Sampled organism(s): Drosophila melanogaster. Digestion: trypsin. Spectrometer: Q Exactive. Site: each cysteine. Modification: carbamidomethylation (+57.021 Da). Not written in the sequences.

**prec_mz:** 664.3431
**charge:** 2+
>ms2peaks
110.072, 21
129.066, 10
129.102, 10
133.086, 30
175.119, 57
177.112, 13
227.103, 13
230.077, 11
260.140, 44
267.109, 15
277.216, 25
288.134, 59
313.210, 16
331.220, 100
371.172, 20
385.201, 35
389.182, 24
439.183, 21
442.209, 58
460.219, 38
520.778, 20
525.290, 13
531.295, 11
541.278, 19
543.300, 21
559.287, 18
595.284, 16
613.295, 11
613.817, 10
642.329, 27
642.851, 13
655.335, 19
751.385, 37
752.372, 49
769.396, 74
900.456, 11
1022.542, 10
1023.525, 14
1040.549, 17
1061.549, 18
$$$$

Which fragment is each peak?
175.119 (y1) | 331.220 (y2) | 543.300 (y4) | 769.396 (y6) | 385.201 (y6^2+) | 1040.549 (y9) | 520.778 (y9^2+) | 613.817 (y10^2+) | 288.134 (b2) | 389.182 (b3) | 460.219 (b4) | 559.287 (b5) | 313.210 (y2-H2O) | 525.290 (y4-H2O) | 751.385 (y6-H2O) | 752.372 (y6-NH3) | 1022.542 (y9-H2O) | 1023.525 (y9-NH3) | 371.172 (b3-H2O) | 442.209 (b4-H2O) | 541.278 (b5-H2O) | 260.140 (a2) | 531.295 (a5) | 655.335 (precursor-H2O^2+) | 227.103 (PE internal) | 439.183 (PEPD internal) | 595.284 (PEPDR internal)

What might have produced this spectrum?
  TWTAVPEPDRR, probability 0.99

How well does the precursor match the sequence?
Calc. m/z 664.3413, error +2.7 ppm.